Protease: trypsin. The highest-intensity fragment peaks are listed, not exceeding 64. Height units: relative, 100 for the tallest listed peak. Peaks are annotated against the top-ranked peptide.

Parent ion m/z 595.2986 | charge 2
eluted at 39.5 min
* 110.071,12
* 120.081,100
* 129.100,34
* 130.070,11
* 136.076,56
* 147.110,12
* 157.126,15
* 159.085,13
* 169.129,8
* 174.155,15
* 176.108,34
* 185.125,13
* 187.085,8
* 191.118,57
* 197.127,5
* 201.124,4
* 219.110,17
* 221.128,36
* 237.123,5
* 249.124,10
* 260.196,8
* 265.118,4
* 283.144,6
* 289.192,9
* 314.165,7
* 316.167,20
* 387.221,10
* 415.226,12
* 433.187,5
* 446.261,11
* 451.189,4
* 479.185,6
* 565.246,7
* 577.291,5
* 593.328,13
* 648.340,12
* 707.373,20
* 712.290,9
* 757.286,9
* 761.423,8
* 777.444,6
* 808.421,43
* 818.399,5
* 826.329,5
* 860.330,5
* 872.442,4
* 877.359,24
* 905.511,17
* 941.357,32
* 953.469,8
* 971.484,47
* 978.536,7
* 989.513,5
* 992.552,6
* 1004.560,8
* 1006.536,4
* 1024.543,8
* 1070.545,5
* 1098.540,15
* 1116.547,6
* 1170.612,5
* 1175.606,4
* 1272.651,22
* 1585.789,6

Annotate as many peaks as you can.
y1 147.110; y2 260.196; y4 446.261; y5 593.328; y6 707.373; y7 808.421; y8 971.484; b2 219.110; y8-18 953.469; a2 191.118; int. YT-28 237.123; int. YT 265.118; F immonium 120.081; Y immonium 136.076

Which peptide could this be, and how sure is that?
AFYTNFGEIK
P(correct): 0.99

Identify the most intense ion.
The peak at m/z 120.081 is assigned to F immonium, which represents the immonium ion of phenylalanine.

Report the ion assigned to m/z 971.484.
m/z 971.484 is labelled y8, which refers to the last 8 residues (YTNFGEIK), charge 1+.

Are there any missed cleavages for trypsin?
None were missed.

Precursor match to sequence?
Error +0.9 ppm vs. calculated m/z 595.2980.